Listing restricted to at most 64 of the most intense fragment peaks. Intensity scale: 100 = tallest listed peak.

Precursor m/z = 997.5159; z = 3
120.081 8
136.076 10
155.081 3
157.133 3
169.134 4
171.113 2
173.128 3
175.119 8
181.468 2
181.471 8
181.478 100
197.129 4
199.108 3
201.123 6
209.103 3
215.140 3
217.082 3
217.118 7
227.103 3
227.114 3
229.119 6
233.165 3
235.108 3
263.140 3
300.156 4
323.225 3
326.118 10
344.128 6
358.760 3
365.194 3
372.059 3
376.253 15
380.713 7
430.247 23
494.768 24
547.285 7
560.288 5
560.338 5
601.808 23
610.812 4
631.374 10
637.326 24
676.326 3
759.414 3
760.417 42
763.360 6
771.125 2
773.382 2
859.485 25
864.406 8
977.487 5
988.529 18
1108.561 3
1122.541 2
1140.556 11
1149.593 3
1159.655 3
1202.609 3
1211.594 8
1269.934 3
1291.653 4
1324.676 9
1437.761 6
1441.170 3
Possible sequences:
- [TMTpro]-APSAEVEMTAYVLLAYLTSESSRPT | 0.99
Chemical formula: C126[13C]7H213N29[15N]2O44S; Calculated mass: 2989.5279 Da; Precursor error: -0.7 ppm; Intensity explained: 38%; Backbone bonds with an ion: 17 of 24; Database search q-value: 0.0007; Protein: Pregnancy zone protein (Pzp, Q61838); Residues: 1214-1238; Species: Mus musculus; Specificity: one end was not made by the enzyme
Fragment ions: {"b5": 760.417, "b6": 859.485, "b7": 988.529, "b1": 376.253, "y10": 1140.556, "b4": 631.374, "immonium Y": 136.076, "y12": 1324.676, "y8": 864.406, "y11": 1211.594, "y2": 217.118, "y5": 547.285, "y13": 1437.761, "y7": 763.360, "y9": 977.487, "b3": 560.338, "b10": 1291.653, "AEV internal": 300.156, "y6": 676.326, "b9-H2O": 1202.609, "y2-H2O": 199.108, "y10-H2O": 1122.541}

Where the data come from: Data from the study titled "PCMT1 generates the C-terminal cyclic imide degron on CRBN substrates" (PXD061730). Species listed for the study: Homo sapiens and Mus musculus. Recorded for this sample: run type: fraction series; material: hippocampus; tmt channels: wild type and Crbn knockout mice (4 each); fraction: 10. The protease used was trypsin. Measured on Orbitrap Eclipse (HCD).